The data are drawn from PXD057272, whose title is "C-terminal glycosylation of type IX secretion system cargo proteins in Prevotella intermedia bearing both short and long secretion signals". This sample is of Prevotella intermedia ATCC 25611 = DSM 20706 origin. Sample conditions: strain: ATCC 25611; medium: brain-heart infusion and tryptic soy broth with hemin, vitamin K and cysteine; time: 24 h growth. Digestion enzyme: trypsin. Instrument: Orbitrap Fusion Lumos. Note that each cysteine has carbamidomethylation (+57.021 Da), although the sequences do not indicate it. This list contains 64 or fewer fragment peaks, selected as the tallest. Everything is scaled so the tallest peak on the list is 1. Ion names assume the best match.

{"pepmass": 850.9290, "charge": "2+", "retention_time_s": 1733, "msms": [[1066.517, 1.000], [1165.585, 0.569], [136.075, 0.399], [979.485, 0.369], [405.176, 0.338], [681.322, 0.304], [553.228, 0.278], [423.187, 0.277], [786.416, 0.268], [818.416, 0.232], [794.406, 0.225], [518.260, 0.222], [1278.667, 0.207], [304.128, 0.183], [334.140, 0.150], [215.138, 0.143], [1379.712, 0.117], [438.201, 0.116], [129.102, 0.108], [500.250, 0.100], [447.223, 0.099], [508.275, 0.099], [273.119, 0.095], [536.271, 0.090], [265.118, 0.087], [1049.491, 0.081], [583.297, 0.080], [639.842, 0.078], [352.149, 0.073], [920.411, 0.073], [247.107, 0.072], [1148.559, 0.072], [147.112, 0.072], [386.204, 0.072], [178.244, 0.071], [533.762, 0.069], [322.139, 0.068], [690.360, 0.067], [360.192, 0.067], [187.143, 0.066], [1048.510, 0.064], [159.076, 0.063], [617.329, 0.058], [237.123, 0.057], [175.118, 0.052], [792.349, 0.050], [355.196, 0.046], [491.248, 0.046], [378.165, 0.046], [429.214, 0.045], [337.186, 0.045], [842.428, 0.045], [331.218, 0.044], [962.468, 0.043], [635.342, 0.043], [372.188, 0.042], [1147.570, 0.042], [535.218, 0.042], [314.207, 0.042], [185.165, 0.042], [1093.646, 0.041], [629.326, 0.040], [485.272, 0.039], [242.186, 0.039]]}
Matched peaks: {"y1-H2O": 129.102, "immonium Y": 136.075, "y1": 147.112, "b2": 159.076, "int(TL-CO)": 187.143, "int(TL)": 215.138, "int(YT-CO)": 237.123, "int(LK)": 242.186, "int(YT-H2O)": 247.107, "int(YT)": 265.118, "int(SGQ)": 273.119, "b3-H2O": 304.128, "int(TLV)": 314.207, "b3": 322.139, "int(SYT-H2O)": 334.140, "int(SYT)": 352.149, "int(VSGQ)": 372.188, "int(SGQL)": 386.204, "b4-H2O": 405.176, "b4": 423.187, "y3": 438.201, "int(QLKD)": 485.272, "a5": 508.275, "b5-H2O": 518.260, "y9²⁺": 533.762, "y4-H2O": 535.218, "b5": 536.271, "y4": 553.228, "y10²⁺": 583.297, "b6-H2O": 617.329, "b6": 635.342, "y11²⁺": 639.842, "y5": 681.322, "y12²⁺": 690.360, "y6": 794.406, "y8-NH3": 962.468, "y8": 979.485, "y9-H2O": 1048.510, "y9-NH3": 1049.491, "y9": 1066.517, "y10-H2O": 1147.570, "y10-NH3": 1148.559, "y10": 1165.585, "y11": 1278.667, "y12": 1379.712}
Putative peptide: ASYTLVSGQLKDM(+31.99)QK
P(correct): 0.90
Modified residues: dioxidation on M13; Theoretical neutral mass: 1699.8451 Da; Precursor error: -1.0 ppm; Bonds covered: 11 of 14; Precursor neutral mass: 1699.843 Da